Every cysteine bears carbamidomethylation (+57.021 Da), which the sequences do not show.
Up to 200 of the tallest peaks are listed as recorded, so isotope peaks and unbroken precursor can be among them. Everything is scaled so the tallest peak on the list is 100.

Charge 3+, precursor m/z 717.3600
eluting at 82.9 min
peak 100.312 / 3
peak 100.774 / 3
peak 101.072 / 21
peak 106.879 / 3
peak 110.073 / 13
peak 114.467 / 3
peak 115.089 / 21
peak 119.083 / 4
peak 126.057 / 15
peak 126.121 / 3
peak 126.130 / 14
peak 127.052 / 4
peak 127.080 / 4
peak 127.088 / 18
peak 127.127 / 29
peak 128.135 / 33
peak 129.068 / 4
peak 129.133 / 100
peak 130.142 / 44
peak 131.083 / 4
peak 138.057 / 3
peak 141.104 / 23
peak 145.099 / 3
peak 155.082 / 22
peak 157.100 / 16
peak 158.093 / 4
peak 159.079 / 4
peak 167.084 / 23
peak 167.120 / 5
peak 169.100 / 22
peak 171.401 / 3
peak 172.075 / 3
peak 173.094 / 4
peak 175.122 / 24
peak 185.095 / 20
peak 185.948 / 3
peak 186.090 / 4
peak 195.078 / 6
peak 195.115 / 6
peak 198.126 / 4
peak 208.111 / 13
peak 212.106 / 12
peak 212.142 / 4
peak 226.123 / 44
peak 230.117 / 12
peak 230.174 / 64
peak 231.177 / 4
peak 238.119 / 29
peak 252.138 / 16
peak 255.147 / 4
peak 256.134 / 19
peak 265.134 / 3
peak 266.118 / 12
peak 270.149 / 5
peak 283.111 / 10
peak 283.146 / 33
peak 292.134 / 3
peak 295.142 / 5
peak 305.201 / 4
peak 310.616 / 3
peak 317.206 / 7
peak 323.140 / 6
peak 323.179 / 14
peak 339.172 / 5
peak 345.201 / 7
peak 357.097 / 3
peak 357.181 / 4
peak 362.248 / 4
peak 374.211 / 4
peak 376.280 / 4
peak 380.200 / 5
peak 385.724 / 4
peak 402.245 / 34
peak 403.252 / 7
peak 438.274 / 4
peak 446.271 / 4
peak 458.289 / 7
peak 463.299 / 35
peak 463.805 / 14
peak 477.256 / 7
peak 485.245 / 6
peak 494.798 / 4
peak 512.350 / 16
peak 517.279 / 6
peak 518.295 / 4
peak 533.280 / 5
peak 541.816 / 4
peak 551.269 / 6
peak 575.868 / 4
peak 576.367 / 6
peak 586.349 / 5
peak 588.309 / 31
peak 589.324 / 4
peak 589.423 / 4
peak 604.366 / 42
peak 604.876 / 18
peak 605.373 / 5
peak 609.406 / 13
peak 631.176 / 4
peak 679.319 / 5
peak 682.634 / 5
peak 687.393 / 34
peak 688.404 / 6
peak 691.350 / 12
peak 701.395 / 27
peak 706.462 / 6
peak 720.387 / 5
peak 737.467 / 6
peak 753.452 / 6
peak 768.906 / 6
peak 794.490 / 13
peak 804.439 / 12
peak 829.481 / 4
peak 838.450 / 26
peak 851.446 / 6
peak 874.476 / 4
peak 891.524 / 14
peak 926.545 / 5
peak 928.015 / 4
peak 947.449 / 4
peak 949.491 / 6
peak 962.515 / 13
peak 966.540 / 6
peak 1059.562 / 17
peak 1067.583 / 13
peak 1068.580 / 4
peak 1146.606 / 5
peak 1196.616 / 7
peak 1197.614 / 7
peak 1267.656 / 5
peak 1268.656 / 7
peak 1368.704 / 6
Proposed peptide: GAPSATQPATAETQHIADQVR as its M+1 isotope
Conf.: fairly high
Elemental formula: C89H145N29O33
Theoretical neutral mass: 2148.0560 Da
Taxon: Homo sapiens
Peaks accounted for:
- b3, 226.12
- y3, 402.25
- y5, 588.31
- y6, 701.40
- y7, 838.45
- y1, 175.12
- a2, 101.07
- int. APS, 256.13
- int. PAT-H2O, 252.14
- y9, 1067.58
- b3-H2O, 208.11
- H immonium, 110.07
- y11 13C, 1268.66
- y10 13C, 1197.61
- y10, 1196.62
- y12, 1368.70
- y14^2, 768.91
- y4, 517.28
- y8, 966.54
- y8-NH3, 949.49
- b6, 485.25
- int. PAT, 270.15
- y11, 1267.66
- b4-H2O, 295.14
- y13^2, 720.39
- a3, 198.13
- b2, 129.07
- y9 13C, 1068.58
- y1-NH3, 158.09
- int. PSAT, 357.18

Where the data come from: Taxon: Homo sapiens. Recorded for this sample: material: induced sputum supernatant. The spectra were recorded with HCD fragmentation.